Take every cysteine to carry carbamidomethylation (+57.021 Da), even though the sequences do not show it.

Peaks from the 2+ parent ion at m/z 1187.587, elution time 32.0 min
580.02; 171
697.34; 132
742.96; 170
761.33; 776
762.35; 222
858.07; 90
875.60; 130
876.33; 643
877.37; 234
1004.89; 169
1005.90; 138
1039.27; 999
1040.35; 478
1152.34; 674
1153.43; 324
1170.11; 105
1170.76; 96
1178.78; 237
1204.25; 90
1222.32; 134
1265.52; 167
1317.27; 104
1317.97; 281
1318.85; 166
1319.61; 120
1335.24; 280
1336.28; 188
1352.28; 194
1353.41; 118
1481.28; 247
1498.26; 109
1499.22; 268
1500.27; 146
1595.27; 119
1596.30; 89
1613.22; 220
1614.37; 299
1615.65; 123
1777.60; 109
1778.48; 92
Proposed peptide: QQNLLYDFSLIYDPM[+15.9949]AIASR [probable, 90%]
PTMs: oxidation on M15
Calculated monoisotopic mass: 2373.1675 Da
Explained intensity: 62%
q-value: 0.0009
Observed mass: 2373.159 Da
Ions assigned: 1039.27 [y9], 761.33 [y7], 1152.34 [y10], 876.33 [y8], 1040.35 [y9+i], 1153.43 [y10+i], 1614.37 [y14], 877.37 [y8+i], 762.35 [y7+i], 1352.28 [y12], 580.02 [b5-NH3], 1265.52 [y11], 1222.32 [b10], 1353.41 [y12+i], 1777.60 [y15], 1778.48 [y15+i], 858.07 [b7-NH3 or y8-H2O], 1204.25 [b10-H2O]

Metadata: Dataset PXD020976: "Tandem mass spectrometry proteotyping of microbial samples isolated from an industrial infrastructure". enzyme=trypsin. Data acquired on LTQ Orbitrap. Low-resolution MS/MS; allow 0.5 m/z on fragment masses.